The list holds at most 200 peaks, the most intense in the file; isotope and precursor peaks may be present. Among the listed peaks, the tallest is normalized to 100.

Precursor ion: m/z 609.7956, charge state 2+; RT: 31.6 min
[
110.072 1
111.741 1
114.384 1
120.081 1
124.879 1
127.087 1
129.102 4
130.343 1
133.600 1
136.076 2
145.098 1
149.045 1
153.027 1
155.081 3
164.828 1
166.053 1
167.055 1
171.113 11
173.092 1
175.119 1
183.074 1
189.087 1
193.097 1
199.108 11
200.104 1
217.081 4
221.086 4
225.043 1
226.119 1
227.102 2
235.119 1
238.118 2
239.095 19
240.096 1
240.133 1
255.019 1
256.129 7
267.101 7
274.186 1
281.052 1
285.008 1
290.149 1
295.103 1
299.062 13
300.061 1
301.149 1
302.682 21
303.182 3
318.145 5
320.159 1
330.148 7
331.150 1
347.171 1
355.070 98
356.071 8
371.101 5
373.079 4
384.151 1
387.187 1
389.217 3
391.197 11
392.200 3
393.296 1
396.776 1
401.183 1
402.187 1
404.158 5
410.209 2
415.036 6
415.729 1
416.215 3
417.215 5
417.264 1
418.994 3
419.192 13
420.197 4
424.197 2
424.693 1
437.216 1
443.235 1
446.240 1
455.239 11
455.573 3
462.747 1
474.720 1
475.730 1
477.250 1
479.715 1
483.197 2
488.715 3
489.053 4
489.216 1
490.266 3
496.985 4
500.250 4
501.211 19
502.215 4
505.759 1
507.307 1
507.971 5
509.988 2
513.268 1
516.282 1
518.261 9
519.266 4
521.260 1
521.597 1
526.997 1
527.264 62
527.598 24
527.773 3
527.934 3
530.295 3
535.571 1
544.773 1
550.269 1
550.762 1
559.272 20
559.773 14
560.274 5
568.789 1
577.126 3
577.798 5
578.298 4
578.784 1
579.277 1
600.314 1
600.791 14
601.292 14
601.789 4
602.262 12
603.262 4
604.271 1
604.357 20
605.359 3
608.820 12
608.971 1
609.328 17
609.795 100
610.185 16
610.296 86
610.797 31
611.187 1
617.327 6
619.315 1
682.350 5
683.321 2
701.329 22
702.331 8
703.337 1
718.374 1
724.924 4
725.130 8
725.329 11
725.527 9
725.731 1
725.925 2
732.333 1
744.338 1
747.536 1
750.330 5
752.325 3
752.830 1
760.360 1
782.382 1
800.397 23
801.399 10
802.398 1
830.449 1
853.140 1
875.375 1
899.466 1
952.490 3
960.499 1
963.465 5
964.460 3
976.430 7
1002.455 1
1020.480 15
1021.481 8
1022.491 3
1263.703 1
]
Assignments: 110.072 -> immonium H | 127.087 -> PG-CO internal | 136.076 -> immonium Y | 155.081 -> PG internal | 166.053 -> y1 | 171.113 -> a2 | 199.108 -> b2 | 235.119 -> PH internal | 238.118 -> b3-H2O | 256.129 -> b3 | 267.101 -> y2 | 318.145 -> PGY internal | 320.159 -> GYV internal | 391.197 -> a4 | 392.200 -> a4 isotope | 401.183 -> b4-H2O | 404.158 -> y3 | 417.215 -> PGYV internal | 419.192 -> b4 | 420.197 -> b4 isotope | 437.216 -> y4-CH4SO | 490.266 -> a5 | 500.250 -> b5-H2O | 501.211 -> y4 | 502.215 -> y4 isotope | 516.282 -> PGYVV internal | 518.261 -> b5 | 519.266 -> b5 isotope | 550.269 -> y10-H2O++ | 559.272 -> y10++ | 559.773 -> y10++ isotope | 560.274 -> y10++ 2nd isotope | 577.798 -> prec-CH4SO++ | 578.298 -> prec-CH4SO++ isotope | 600.791 -> prec-H2O++ | 601.292 -> prec-H2O++ isotope | 601.789 -> prec-H2O++ 2nd isotope | 602.262 -> y5 | 603.262 -> y5 isotope | 604.271 -> y5 2nd isotope | 609.795 -> prec++ | 610.296 -> prec++ isotope | 610.797 -> prec++ 2nd isotope | 617.327 -> b6 | 683.321 -> y6-H2O | 701.329 -> y6 | 702.331 -> y6 isotope | 703.337 -> y6 2nd isotope | 718.374 -> b7 | 782.382 -> y7-H2O | 800.397 -> y7 | 801.399 -> y7 isotope | 802.398 -> y7 2nd isotope | 899.466 -> y8-CH4SO | 952.490 -> b9 | 963.465 -> y8 | 1020.480 -> y9 | 1021.481 -> y9 isotope | 1022.491 -> y9 2nd isotope
Proposed peptide: TPGYVVTPHTM[Oxidation]
Estimated confidence: almost certain
Calculated monoisotopic mass: 1217.5751 Da; Mass error: +1.3 ppm; Cleavages seen: 10 of 10; Protein: Glutamine--tRNA ligase (QARS1, P47897); Location: 240-250; Measured neutral mass: 1217.577 Da; Order taken from the database: none

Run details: Derived from Homo sapiens. The experiment used HCD for fragmentation.